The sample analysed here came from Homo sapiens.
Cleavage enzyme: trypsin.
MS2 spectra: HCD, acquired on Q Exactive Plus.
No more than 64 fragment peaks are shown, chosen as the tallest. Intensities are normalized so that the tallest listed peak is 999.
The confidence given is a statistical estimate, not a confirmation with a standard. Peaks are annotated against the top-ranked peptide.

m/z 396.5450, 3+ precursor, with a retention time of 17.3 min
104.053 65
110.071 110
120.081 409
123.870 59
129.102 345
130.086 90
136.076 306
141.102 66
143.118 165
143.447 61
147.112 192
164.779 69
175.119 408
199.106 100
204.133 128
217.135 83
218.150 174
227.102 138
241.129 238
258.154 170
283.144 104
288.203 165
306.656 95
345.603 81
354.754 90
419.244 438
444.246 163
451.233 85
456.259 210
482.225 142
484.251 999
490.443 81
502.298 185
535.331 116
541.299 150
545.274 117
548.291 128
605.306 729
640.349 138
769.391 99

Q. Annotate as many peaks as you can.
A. imm M 104.053, y1 175.119, int. PE-CO 199.106, int. PE 227.102, b2-NH3 241.129, b2 258.154, y2 288.203, y3 419.244, a4 456.259, b4 484.251, y4 548.291, y5 605.306, b6 640.349, b7 769.391

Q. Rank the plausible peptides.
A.
1) TRPEVGEMLR, confident, 99%

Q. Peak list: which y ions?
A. y1, y2, y3, y4 and y5.

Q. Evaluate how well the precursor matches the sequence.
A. m/z calculated: 396.5449. Resulting error: +0.3 ppm.